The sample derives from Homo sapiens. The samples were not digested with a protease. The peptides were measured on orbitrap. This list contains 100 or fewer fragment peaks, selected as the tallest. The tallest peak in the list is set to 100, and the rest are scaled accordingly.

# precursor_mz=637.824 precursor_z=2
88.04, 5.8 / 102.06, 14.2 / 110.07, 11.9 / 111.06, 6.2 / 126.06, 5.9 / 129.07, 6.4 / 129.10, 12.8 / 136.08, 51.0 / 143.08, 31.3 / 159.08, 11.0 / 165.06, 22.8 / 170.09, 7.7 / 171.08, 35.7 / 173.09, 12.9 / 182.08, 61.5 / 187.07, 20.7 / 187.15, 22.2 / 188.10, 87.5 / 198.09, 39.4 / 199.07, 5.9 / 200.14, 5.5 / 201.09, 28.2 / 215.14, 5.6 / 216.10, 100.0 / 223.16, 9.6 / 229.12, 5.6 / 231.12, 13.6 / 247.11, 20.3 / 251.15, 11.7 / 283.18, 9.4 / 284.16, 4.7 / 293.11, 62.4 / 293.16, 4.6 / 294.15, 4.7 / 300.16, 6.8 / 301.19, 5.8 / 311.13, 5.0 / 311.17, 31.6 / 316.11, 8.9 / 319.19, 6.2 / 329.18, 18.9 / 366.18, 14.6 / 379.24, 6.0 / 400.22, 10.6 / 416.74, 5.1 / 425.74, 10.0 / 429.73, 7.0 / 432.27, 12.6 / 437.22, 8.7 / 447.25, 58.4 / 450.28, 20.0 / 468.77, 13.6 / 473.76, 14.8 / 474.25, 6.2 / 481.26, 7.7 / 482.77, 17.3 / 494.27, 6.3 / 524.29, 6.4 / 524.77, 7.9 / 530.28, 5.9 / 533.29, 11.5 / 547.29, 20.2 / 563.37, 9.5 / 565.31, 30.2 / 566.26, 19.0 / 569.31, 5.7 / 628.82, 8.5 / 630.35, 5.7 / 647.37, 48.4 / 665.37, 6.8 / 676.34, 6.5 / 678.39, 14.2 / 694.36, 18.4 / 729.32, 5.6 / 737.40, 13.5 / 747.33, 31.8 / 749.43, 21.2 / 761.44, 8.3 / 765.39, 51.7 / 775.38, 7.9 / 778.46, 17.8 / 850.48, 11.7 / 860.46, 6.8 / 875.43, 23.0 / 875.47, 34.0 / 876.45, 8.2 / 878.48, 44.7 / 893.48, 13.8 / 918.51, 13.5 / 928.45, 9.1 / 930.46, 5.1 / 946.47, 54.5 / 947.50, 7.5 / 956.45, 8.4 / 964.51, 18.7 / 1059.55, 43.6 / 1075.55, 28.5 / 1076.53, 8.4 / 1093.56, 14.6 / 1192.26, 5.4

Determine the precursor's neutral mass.
1273.633 Da, from (m/z − 1.00728) × 2.

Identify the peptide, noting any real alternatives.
{"NTIAKHIDAEY": 0.99}

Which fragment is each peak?
imm D (88.04); imm E (102.06); imm H (110.07); imm Y (136.08); internal-DA-CO (159.08); internal-AE-CO (173.09); y(1) (182.08); internal-DA (187.07); internal-TI-CO (187.15); a(2) (188.10); b(2)-H2O (198.09); b(2)-NH3 (199.07); internal-AK (200.14); internal-AE (201.09); internal-TI (215.14); b(2) (216.10); internal-HI-CO (223.16); internal-ID (229.12); internal-HI (251.15); y(2)-H2O (293.11); internal-IDA (300.16); a(3) (301.19); y(2) (311.13); b(3)-H2O (311.17); internal-DAE (316.11); b(3) (329.18); internal-HID (366.18); internal-KHI (379.24); b(4) (400.22); internal-HIDA (437.22); b(8)^2+ (447.25); internal-IAKH (450.28); b(9)-H2O^2+ (473.76); b(9)-NH3^2+ (474.25); b(9)^2+ (482.77); internal-KHID (494.27); y(9)^2+ (530.28); b(10)^2+ (547.29); prec-H2O^2+ (628.82); b(6)-H2O (647.37); b(6) (665.37); y(6)-H2O (729.32); y(6) (747.33); b(7)-NH3 (761.44); b(7) (778.46); y(7) (875.43); b(8)-H2O (875.47); b(8)-NH3 (876.45); b(8) (893.48); y(8)-H2O (928.45); y(8) (946.47); b(9)-NH3 (947.50); b(9) (964.51); y(9) (1059.55); b(10)-H2O (1075.55); b(10)-NH3 (1076.53); b(10) (1093.56)

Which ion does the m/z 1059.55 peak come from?
The peak at m/z 1059.55 belongs to y(9), i.e. the last 9 residues (IAKHIDAEY), charge 1+.

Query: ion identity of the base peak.
The identity of the m/z 216.10 peak is b(2): the first 2 residues (NT), charge 1+.

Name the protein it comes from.
Short/branched chain specific acyl-CoA dehydrogenase, mitochondrial (ACADSB, P45954), residues 422 to 432.